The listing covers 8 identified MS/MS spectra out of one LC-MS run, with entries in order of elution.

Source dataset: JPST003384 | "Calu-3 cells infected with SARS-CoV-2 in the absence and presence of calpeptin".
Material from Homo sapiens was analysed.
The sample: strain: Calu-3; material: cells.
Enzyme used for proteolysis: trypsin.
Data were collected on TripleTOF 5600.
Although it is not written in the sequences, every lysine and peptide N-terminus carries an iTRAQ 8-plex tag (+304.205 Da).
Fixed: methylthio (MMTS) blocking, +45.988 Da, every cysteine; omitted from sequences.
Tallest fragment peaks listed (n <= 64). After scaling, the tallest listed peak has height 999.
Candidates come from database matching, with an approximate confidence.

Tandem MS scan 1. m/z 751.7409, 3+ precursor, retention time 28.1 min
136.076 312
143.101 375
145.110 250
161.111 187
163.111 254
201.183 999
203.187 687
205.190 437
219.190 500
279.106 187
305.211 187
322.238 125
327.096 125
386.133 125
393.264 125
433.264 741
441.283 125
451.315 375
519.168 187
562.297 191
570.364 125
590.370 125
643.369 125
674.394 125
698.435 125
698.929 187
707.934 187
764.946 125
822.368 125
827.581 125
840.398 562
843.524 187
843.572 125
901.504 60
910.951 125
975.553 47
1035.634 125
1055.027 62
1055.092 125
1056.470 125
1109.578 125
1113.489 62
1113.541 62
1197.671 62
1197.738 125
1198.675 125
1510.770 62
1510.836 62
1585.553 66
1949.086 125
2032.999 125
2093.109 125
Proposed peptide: QEYDESGPSIVHRK, fairly confident, 90%
Fragment assignments: Imm-Y at 136.08, tag ion at 305.21, b1 at 433.26, y1 at 451.32, b4 at 840.40, b6 at 1056.47, b7 at 1113.49, y8 at 1197.74

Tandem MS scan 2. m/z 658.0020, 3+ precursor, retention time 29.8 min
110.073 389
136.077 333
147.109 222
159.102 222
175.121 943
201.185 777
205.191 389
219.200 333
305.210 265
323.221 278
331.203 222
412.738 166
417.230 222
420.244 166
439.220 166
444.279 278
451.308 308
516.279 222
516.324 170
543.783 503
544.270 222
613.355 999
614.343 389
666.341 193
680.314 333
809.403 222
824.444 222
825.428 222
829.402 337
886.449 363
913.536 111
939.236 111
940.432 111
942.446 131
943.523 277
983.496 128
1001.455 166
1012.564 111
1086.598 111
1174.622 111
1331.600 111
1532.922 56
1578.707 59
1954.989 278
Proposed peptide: RAEYFDGSEPVQNR, confident, 99%
Fragment assignments: Imm-Y at 136.08, y1 at 175.12, tag ion at 305.21, b3(2+) at 331.20, b4(2+) at 412.74, y4 at 516.28, b6(2+) at 543.78, b9(2+) at 680.31, b4 at 824.44, y7 at 829.40, y8 at 886.45, y9 at 1001.46

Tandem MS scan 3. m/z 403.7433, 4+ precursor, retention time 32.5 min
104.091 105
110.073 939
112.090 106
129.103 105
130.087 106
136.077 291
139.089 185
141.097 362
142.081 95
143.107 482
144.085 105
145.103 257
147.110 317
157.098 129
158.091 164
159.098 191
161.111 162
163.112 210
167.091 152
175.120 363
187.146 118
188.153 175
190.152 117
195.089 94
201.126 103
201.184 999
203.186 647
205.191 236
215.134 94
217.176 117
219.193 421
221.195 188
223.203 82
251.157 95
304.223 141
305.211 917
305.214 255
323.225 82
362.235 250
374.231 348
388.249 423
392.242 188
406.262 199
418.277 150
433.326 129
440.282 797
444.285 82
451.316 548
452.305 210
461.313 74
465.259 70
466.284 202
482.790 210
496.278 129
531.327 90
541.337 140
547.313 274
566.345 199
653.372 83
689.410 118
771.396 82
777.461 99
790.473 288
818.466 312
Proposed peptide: TIEELRDK, fairly confident, 90%
Fragment assignments: tag ion at 305.21, b1 at 406.26, y1 at 451.32, y5(2+) at 482.79, y6(2+) at 547.31, y2 at 566.35

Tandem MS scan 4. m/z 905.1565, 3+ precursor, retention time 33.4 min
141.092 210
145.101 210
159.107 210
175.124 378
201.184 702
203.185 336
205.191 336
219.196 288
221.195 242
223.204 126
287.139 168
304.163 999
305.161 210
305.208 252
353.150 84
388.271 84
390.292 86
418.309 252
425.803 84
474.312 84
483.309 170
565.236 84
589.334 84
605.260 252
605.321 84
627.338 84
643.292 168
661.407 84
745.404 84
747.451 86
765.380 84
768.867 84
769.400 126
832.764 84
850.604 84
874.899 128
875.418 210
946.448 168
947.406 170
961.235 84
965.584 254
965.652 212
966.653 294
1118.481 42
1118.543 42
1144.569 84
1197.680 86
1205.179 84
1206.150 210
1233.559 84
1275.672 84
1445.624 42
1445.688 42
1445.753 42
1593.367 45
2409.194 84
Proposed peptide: IKDPDASKPEDWDER, fairly confident, 90%
Fragment assignments: y2-NH3 at 287.14, y2 at 304.16, b2(2+) at 425.80, b3-H2O(2+) at 474.31, b3(2+) at 483.31, y4 at 605.26, b2 at 850.60

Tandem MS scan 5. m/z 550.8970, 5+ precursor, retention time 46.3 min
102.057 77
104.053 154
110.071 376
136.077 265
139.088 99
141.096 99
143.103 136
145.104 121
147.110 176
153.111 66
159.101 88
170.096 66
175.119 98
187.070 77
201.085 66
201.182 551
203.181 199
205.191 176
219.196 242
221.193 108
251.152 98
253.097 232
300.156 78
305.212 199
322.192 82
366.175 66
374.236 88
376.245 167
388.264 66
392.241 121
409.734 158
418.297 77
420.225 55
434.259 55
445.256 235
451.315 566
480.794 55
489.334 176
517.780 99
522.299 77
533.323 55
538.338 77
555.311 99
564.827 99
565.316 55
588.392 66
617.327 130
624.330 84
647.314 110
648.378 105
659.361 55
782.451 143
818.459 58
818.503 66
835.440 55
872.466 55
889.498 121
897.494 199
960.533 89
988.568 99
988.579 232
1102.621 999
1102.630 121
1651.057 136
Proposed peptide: ERVEAVNMAEGIIHDTETK, confident, 99%
Fragment assignments: Imm-M at 104.05, Imm-H at 110.07, internal VEA at 300.16, tag ion at 305.21, internal IHD at 366.18, b4(2+) at 409.73, b1 at 434.26, b5(2+) at 445.26, y1 at 451.32, y6(2+) at 517.78, y7-H2O(2+) at 565.32, b8(2+) at 617.33, y9(2+) at 659.36, y4 at 782.45, b4 at 818.46, b5-NH3 at 872.47, b5 at 889.50, y5 at 897.49, b6 at 988.57, b7 at 1102.62

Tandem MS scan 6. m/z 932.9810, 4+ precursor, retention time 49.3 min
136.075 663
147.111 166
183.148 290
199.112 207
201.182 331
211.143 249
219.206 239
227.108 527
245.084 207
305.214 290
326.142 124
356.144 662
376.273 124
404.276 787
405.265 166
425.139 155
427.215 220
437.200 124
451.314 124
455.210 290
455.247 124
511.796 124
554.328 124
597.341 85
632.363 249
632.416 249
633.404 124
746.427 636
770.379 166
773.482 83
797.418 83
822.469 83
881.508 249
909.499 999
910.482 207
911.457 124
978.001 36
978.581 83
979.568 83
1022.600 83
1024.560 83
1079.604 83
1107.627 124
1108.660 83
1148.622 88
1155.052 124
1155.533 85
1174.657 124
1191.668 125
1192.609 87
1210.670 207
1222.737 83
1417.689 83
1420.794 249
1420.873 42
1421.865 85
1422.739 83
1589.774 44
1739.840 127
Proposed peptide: VLDNYLTSPLPEEVDETSAEDEGVSQRK, fairly confident, 90%
Fragment assignments: Imm-Y at 136.08, internal PEE at 356.14, b1 at 404.28, y1 at 451.31, internal PEEV at 455.21, y7(2+) at 554.33, b4 at 746.43, y18(3+) at 770.38, y12-NH3(2+) at 797.42, b5 at 909.50, y6 at 978.58, b6 at 1022.60, y7 at 1107.63, y18(2+) at 1155.05, b8 at 1210.67, b10 at 1420.79, y10 at 1422.74, y13 at 1739.84

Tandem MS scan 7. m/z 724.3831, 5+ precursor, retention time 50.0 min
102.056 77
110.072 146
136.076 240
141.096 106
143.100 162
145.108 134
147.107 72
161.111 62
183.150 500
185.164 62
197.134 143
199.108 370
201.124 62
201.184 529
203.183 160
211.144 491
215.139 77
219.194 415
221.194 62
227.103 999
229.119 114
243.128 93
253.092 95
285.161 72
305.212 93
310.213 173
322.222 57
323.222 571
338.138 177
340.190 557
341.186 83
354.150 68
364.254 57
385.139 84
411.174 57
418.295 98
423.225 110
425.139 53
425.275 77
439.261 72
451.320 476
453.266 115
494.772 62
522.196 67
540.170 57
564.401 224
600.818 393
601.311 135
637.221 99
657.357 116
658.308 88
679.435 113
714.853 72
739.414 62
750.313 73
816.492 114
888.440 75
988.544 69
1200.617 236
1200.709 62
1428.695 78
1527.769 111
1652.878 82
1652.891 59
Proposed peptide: YASICQQNGIVPIVEPEILPDGDHDLK, fairly confident, 90%
Fragment assignments: Imm-E at 102.06, Imm-H at 110.07, Imm-Y at 136.08, tag ion at 305.21, internal IVP at 310.21, internal PEI at 340.19, internal PDGD at 385.14, y1 at 451.32, y6(2+) at 494.77, internal PDGDH at 522.20, y2 at 564.40, y8(2+) at 600.82, internal PDGDHD at 637.22, y9(2+) at 657.36, y3 at 679.44, y4 at 816.49, b5 at 888.44, y6 at 988.54, y8 at 1200.62, b10 at 1428.70, b11 at 1527.77, y12 at 1652.88

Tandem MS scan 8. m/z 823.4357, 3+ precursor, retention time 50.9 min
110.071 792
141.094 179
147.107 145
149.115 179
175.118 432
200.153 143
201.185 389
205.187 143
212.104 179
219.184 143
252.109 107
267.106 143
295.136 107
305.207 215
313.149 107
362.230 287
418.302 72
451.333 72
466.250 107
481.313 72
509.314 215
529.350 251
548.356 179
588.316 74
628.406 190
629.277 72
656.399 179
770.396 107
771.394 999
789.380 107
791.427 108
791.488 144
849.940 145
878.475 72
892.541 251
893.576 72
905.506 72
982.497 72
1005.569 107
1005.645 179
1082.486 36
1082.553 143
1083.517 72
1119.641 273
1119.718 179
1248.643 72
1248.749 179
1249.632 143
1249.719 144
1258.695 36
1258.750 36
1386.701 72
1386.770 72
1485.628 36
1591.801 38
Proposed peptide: GFFDPNTHENLTYVQLLR, confident, 99%
Fragment assignments: Imm-H at 110.07, y1 at 175.12, internal PN at 212.10, internal HE at 267.11, internal PNT at 313.15, b1 at 362.23, a2 at 481.31, y4 at 529.35, y5 at 628.41, b4 at 771.39, y6 at 791.49, y7 at 892.54, b6 at 982.50, b16-NH3(2+) at 1082.55, y9 at 1119.64